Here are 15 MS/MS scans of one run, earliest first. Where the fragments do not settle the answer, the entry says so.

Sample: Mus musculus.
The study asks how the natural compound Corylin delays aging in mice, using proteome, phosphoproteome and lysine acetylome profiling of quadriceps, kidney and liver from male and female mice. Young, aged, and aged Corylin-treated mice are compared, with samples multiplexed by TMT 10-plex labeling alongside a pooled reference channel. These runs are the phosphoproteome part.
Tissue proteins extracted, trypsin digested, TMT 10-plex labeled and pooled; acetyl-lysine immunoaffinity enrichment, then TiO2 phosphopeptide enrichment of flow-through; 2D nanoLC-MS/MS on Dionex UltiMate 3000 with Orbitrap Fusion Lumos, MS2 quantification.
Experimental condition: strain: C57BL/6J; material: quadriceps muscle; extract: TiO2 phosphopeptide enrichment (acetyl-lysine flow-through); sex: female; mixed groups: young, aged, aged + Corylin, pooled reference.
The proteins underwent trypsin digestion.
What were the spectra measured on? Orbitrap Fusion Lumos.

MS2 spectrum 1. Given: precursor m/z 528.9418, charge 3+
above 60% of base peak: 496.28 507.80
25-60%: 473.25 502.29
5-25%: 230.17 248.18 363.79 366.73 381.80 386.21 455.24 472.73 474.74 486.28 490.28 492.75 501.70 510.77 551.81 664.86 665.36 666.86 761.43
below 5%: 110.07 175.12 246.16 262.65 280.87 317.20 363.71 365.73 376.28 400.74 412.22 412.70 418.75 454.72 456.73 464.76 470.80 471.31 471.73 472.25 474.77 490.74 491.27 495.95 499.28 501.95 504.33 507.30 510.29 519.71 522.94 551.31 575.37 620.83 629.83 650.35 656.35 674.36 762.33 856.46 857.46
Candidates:
1) (+229.16)-SSS(+79.97)PRGEAQK(+229.16) (probable, 85%)
2) (+229.16)-SS(+79.97)SPRGEAQK(+229.16) (outside chance, 10%)
The site of the modification is ambiguous.
Molecular formula: C57[13C]8H112N17[15N]2O24P
Taxon: Mus musculus
Ions assigned, taking the likeliest candidate: whole tag 230.17 | b_1 317.20 | b_5-98(2+) 363.71 | y_1 376.28 | b_5(2+) 412.70 | b_3-98 473.25 | p-98(3+) 496.28 | y_7-17(2+) 499.28 | y_2 504.33 | y_7(2+) 507.80 | p-18(3+) 522.94 | y_3 575.37 | y_5 761.43

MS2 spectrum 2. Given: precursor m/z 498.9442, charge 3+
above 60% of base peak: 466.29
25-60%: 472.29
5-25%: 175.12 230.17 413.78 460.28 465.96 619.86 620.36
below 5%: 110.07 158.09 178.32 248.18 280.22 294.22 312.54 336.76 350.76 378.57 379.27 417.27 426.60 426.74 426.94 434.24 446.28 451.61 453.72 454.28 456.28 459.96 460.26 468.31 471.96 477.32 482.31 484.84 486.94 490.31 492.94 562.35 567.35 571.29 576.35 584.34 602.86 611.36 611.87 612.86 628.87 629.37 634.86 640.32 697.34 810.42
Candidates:
1) (+229.16)-K(+229.16)LGS(+79.97)HSTAR (secure, 99%)
Molecular formula: C55[13C]8H110N17[15N]2O20P
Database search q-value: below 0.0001
Taxon: Mus musculus
Ions assigned: imm. H 110.07 | y_1-17 158.09 | y_1 175.12 | whole tag 230.17 | b_1(2+) 294.22 | b_2(2+) 350.76 | b_3(2+) 379.27 | b_4-98(2+) 413.78 | y_4 434.24 | p-98(3+) 466.29 | b_5-98(2+) 482.31 | p-18(3+) 492.94 | y_5 571.29 | b_7-98(2+) 576.35 | b_8-98(2+) 611.87 | y_6-98 640.32 | y_7-98 697.34 | y_8-98 810.42

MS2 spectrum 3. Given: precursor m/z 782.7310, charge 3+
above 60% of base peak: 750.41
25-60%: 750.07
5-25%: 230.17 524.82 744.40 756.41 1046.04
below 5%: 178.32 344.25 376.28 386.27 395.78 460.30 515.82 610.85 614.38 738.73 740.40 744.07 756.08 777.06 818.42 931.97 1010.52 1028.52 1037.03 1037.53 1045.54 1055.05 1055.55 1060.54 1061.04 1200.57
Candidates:
1) (+229.16)-RVES(+79.97)EESGDEEGK(+229.16)K(+229.16) (uncertain, 55%)
2) (+229.16)-RVESEES(+79.97)GDEEGK(+229.16)K(+229.16) (uncertain, 40%)
The site of the modification is ambiguous.
Taxon: Mus musculus
Ions assigned, taking the likeliest candidate: whole tag 230.17 | y_1 376.28 | b_1 386.27 | y_3(2+) 395.78 | y_4(2+) 460.30 | y_5-18(2+) 515.82 | y_5(2+) 524.82 | y_7(2+) 610.85 | b_3 614.38 | p-98(3+) 750.07 | p-17(3+) 777.06 | y_13-98(2+) 931.97 | b_7-98 1028.52 | b_9-98 1200.57

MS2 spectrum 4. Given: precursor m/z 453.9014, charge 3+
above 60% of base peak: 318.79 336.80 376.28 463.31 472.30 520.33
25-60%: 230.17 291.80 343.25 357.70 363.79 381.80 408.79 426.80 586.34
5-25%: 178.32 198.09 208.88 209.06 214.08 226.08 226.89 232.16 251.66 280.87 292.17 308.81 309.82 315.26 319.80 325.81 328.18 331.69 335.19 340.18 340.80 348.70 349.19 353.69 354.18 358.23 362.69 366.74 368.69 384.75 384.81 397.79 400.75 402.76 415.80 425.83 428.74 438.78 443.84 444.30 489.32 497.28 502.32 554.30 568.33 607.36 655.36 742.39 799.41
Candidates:
1) (+229.16)-LENS(+79.97)SGSK(+229.16) (probable, 95%)
Molecular formula: C48[13C]8H97N12[15N]2O22P
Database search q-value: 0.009
Taxon: Mus musculus
Ions assigned: whole tag 230.17 | y_2(2+) 232.16 | y_3-18(2+) 251.66 | a_1 315.26 | b_1 343.25 | y_1 376.28 | a_2 444.30 | y_2 463.31 | b_2 472.30 | y_3-18 502.32 | y_3 520.33 | b_3-18 568.33 | b_3 586.34 | y_4 607.36 | b_4-98 655.36 | b_5-98 742.39 | b_6-98 799.41

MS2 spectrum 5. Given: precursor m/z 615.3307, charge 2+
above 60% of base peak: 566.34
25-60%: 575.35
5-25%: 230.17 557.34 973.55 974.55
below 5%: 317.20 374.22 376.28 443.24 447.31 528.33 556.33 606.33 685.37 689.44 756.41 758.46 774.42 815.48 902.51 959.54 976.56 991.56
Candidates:
1) (+229.16)-SLS(+79.97)EGAK(+229.16) (probable, 95%)
Molecular formula: C44[13C]8H91N10[15N]2O19P
Taxon: Mus musculus
Ions assigned: whole tag 230.17 | b_1 317.20 | y_1 376.28 | y_2 447.31 | p-98(2+) 566.34 | p-18(2+) 606.33 | b_5-98 685.37 | b_6-98 756.41 | y_6-98 815.48

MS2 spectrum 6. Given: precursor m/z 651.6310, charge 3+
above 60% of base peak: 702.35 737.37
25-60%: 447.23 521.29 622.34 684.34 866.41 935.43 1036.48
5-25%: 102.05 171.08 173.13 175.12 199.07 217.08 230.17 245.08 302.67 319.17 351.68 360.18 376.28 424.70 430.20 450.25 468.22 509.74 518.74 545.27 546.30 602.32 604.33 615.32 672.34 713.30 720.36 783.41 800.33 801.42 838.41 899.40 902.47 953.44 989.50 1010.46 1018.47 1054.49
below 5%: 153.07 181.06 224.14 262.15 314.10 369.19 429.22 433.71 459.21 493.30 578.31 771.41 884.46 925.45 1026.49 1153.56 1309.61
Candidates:
1) (+229.16)-GYATDESTVSS(+79.97)VQGSR (secure, 99%)
Molecular formula: C74[13C]4H127N21[15N]O34P
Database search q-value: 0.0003
Taxon: Mus musculus
Ions assigned: imm. E 102.05 | y_1 175.12 | internal TD-18 199.07 | internal TD 217.08 | whole tag 230.17 | internal DE 245.08 | y_2 262.15 | y_3 319.17 | y_7-98(2+) 351.68 | y_4-18 429.22 | y_4-17 430.20 | y_4 447.23 | b_2 450.25 | a_3 493.30 | b_3 521.29 | y_5 546.30 | b_4-18 604.33 | y_6-98 615.32 | b_4 622.34 | y_7-98 702.35 | y_6 713.30 | b_5 737.37 | y_7 800.33 | y_8-98 801.42 | a_6 838.41 | b_6 866.41 | y_8 899.40 | y_9-98 902.47 | a_7 925.45 | b_7-18 935.43 | b_7 953.44 | y_10-98 989.50 | a_8 1026.49 | b_8-18 1036.48 | b_8 1054.49 | b_9 1153.56 | b_11-98 1309.61

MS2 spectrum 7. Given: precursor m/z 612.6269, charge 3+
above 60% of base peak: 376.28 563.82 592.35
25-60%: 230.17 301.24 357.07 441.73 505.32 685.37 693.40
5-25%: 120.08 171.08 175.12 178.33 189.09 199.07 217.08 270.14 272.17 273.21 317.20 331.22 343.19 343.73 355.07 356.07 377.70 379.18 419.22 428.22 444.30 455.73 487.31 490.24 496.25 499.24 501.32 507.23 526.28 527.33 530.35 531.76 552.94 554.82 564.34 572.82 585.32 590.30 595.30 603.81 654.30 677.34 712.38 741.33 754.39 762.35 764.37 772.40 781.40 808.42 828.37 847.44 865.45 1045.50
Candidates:
1) (+229.16)-TLGS(+79.97)DSTGDTSEK(+229.16) (secure, 98%)
Molecular formula: C66[13C]8H125N16[15N]2O33P
Taxon: Mus musculus
Ions assigned: whole tag 230.17 | b_1 331.22 | y_1 376.28 | b_2 444.30 | y_2-18 487.31 | b_3 501.32 | y_2 505.32 | y_3 592.35 | b_5-98 685.37 | y_4 693.40 | b_6-98 772.40 | y_5 808.42 | y_6-18 847.44 | y_6 865.45 | b_9-98 1045.50

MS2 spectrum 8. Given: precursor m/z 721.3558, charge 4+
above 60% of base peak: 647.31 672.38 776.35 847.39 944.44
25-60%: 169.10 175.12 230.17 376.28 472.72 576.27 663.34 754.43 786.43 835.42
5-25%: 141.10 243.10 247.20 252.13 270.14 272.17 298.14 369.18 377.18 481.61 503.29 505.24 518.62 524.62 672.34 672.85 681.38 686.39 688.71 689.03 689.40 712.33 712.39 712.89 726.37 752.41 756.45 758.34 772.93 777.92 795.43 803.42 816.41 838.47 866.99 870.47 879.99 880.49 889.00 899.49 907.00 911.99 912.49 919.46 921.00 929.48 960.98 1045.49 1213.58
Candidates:
1) (+42.01)-AEM(+15.99)K(+229.16)S(+79.97)PTK(+229.16)AEPATPAEAAQSDR (secure, 98%)
Molecular formula: C112[13C]8H199N30[15N]2O45PS
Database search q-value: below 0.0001
Taxon: Mus musculus
Ions assigned: internal PA-28 141.10 | internal PA 169.10 | y_1 175.12 | whole tag 230.17 | b_2 243.10 | internal PAT-18 252.13 | internal PAT 270.14 | internal AEP 298.14 | internal AEPA 369.18 | y_3 377.18 | y_9(2+) 472.72 | y_4 505.24 | y_5 576.27 | y_6 647.31 | b_8-98(2+) 686.39 | b_8-18(2+) 726.37 | internal PTK(+229.16)AE 756.45 | y_7-18 758.34 | y_7 776.35 | b_10-98(2+) 786.43 | b_5-98 816.41 | b_10(2+) 835.42 | y_8 847.39 | b_12-98(2+) 870.47 | b_12(2+) 919.46 | b_13-98(2+) 921.00 | y_9 944.44 | b_13-18(2+) 960.98 | y_10 1045.49 | y_12 1213.58

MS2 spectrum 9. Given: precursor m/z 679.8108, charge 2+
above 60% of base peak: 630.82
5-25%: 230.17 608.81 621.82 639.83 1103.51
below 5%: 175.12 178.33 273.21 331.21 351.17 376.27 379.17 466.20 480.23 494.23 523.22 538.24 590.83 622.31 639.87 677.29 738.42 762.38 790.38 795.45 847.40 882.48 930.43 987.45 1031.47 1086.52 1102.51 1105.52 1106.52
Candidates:
1) (+229.16)-C(+45.99)SGPGLGT(+79.97)GVR (secure, 99%)
Molecular formula: C49[13C]4H93N15[15N]O19PS2
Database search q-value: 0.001
Taxon: Mus musculus
Ions assigned: y_1 175.12 | whole tag 230.17 | y_3 331.21 | a_1 351.17 | b_1 379.17 | b_2 466.20 | b_3 523.22 | p-98(2+) 630.82 | b_5 677.29 | y_8-98 738.42 | a_6 762.38 | b_6 790.38 | y_9-98 795.45 | b_7 847.40 | y_10-98 882.48 | b_8-98 930.43 | b_9-98 987.45 | b_10-98 1086.52

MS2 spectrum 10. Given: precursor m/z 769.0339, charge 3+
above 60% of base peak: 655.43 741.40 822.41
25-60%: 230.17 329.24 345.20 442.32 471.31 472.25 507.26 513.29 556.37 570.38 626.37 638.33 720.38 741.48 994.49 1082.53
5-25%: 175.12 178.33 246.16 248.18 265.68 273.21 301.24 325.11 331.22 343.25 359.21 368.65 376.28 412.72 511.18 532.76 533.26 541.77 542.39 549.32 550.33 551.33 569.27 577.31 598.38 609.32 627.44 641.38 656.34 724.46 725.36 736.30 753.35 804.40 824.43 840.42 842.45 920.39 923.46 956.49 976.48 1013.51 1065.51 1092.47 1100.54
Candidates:
1) (+229.16)-DPALDTNGSLATPSPS(+79.97)PEAR (probable, 90%)
2) (+229.16)-DPALDTNGSLATPS(+79.97)PSPEAR (outside chance, 10%)
The site of the modification is ambiguous.
Molecular formula: C91[13C]4H155N25[15N]O38P
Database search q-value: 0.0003
Taxon: Mus musculus
Ions assigned, taking the likeliest candidate: y_1 175.12 | whole tag 230.17 | y_2 246.16 | b_1 345.20 | y_6(2+) 368.65 | y_4 472.25 | b_3 513.29 | a_4 598.38 | b_4 626.37 | y_6-98 638.33 | y_7-98 725.36 | y_6 736.30 | b_5 741.40 | y_8-98 822.41 | b_6-18 824.43 | b_6 842.45 | y_8 920.39 | y_9-98 923.46 | b_7 956.49 | y_10-98 994.49 | b_8 1013.51 | b_9-18 1082.53 | y_10 1092.47 | b_9 1100.54

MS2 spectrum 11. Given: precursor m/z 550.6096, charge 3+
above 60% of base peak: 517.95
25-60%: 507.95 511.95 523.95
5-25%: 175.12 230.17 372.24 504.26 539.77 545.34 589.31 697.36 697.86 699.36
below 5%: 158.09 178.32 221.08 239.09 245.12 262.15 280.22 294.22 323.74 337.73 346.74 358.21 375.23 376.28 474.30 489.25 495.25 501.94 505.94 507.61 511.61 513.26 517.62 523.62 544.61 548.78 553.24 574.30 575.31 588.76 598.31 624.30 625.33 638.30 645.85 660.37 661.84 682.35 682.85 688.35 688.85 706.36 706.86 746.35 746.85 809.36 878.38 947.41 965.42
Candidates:
1) (+229.16)-K(+229.16)SS(+79.97)C(+45.99)DAVLSR (probable, 90%)
2) (+229.16)-K(+229.16)S(+79.97)SC(+45.99)DAVLSR (outside chance, 5%)
The site of the modification is ambiguous.
Molecular formula: C59[13C]8H119N16[15N]2O23PS2
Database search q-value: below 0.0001
Taxon: Mus musculus
Ions assigned, taking the likeliest candidate: y_1-17 158.09 | y_1 175.12 | whole tag 230.17 | y_2-17 245.12 | y_2 262.15 | b_1(2+) 294.22 | b_2(2+) 337.73 | y_3-17 358.21 | b_3-98(2+) 372.24 | y_3 375.23 | y_4 474.30 | b_5-98(2+) 504.26 | p-98(3+) 517.95 | b_6-98(2+) 539.77 | p-18(3+) 544.61 | y_5 545.34 | b_5(2+) 553.24 | b_6(2+) 588.76 | b_7-98(2+) 589.31 | b_7(2+) 638.30 | b_8-98(2+) 645.85 | y_6 660.37 | y_7 809.36 | y_8-98 878.38 | y_9-98 965.42

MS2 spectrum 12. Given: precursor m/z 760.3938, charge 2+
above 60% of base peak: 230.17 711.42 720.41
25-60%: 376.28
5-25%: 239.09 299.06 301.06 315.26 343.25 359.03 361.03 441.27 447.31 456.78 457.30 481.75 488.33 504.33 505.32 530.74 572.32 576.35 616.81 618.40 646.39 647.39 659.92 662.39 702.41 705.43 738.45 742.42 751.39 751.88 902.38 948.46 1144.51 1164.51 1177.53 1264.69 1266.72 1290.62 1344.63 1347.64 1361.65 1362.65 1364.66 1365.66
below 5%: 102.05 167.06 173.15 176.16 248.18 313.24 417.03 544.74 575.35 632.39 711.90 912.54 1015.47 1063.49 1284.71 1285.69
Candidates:
1) (+229.16)-LNDY(+79.97)SIEK(+229.16) (secure, 99%)
Molecular formula: C59[13C]8H109N12[15N]2O23P
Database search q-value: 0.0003
Taxon: Mus musculus
Ions assigned: imm. E 102.05 | whole tag 230.17 | a_1 315.26 | b_1 343.25 | y_1 376.28 | b_2 457.30 | y_2 505.32 | b_3 572.32 | y_3 618.40 | y_4 705.43 | p-18(2+) 751.39 | p-17(2+) 751.88 | b_5 902.38 | y_5 948.46 | b_6 1015.47 | y_6 1063.49 | b_7 1144.51 | y_7 1177.53

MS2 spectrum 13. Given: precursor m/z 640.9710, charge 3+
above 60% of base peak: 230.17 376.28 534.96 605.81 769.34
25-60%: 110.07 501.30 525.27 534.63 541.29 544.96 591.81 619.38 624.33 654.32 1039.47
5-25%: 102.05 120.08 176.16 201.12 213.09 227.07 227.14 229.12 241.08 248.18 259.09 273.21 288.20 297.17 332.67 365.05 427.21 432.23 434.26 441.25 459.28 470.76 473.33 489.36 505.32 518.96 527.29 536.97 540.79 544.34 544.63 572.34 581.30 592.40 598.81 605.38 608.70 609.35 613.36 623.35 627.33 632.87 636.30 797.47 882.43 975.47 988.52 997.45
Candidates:
1) (+229.16)-GFM(+15.99)TNGADIDEC(+45.99)K(+229.16) (secure, 99%)
Molecular formula: C74[13C]8H131N17[15N]2O27S3
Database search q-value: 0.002
Taxon: Mus musculus
Ions assigned: imm. E 102.05 | imm. F 120.08 | whole tag 230.17 | y_1 376.28 | b_2 434.26 | y_2 525.27 | b_3 581.30 | y_3-18 636.30 | y_3 654.32 | y_4 769.34 | y_5 882.43 | b_8-64 975.47 | y_6 997.45 | b_8 1039.47

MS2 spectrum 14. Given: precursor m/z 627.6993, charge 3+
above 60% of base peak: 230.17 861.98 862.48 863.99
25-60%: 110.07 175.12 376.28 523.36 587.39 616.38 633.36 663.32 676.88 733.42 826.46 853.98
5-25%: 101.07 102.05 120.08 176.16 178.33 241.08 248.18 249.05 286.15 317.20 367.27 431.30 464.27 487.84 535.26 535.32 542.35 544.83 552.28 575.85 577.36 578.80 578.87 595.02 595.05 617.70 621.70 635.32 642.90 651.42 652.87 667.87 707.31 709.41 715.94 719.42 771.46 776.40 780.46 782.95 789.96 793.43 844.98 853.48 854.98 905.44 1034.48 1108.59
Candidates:
1) (+229.16)-SFLSEK(+229.16)DSLLQR (secure, 99%)
Molecular formula: C78[13C]8H143N19[15N]2O25
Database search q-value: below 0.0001
Taxon: Mus musculus
Ions assigned: imm. Q 101.07 | imm. E 102.05 | imm. F 120.08 | y_1 175.12 | whole tag 230.17 | y_2-17 286.15 | b_1 317.20 | b_2 464.27 | y_7(2+) 544.83 | b_6(2+) 575.85 | b_3 577.36 | y_5 616.38 | p-18(3+) 621.70 | b_7(2+) 633.36 | y_9(2+) 652.87 | b_8-18(2+) 667.87 | b_8(2+) 676.88 | y_10(2+) 709.41 | b_9(2+) 733.42 | y_11(2+) 782.95 | b_10(2+) 789.96 | b_5 793.43 | b_11-18(2+) 844.98 | b_11(2+) 853.98

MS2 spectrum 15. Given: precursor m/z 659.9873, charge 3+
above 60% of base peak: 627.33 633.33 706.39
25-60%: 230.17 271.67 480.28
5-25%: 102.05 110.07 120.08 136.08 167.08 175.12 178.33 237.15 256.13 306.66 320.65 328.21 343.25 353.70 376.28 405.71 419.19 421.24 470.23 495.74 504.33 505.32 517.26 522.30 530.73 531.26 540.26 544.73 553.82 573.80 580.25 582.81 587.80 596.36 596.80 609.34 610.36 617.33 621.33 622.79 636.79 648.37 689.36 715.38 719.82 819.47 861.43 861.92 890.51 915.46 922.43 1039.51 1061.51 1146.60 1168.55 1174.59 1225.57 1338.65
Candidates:
1) (+229.16)-SRS(+79.97)IGEC(+45.99)ALPSAYIR (favoured, 80%)
2) (+229.16)-S(+79.97)RSIGEC(+45.99)ALPSAYIR (outside chance, 20%)
The site of the modification is ambiguous.
Taxon: Mus musculus
Ions assigned, taking the likeliest candidate: imm. E 102.05 | imm. Y 136.08 | y_1 175.12 | whole tag 230.17 | b_2(2+) 237.15 | internal PSA 256.13 | b_3-98(2+) 271.67 | b_3(2+) 320.65 | b_4-98(2+) 328.21 | y_6(2+) 353.70 | b_5(2+) 405.71 | internal PSAY 419.19 | b_6-98(2+) 421.24 | b_6(2+) 470.23 | b_7-98(2+) 495.74 | y_4 522.30 | b_8-98(2+) 531.26 | b_7(2+) 544.73 | b_8(2+) 580.25 | b_9-98(2+) 587.80 | y_5 609.34 | p-98(3+) 627.33 | b_9(2+) 636.79 | y_6-17 689.36 | y_6 706.39 | b_11-18(2+) 719.82 | y_7 819.47 | y_8 890.51 | b_6-17 922.43 | y_9 1039.51 | b_8-98 1061.51 | y_10 1168.55 | b_9-98 1174.59 | y_11 1225.57 | y_12 1338.65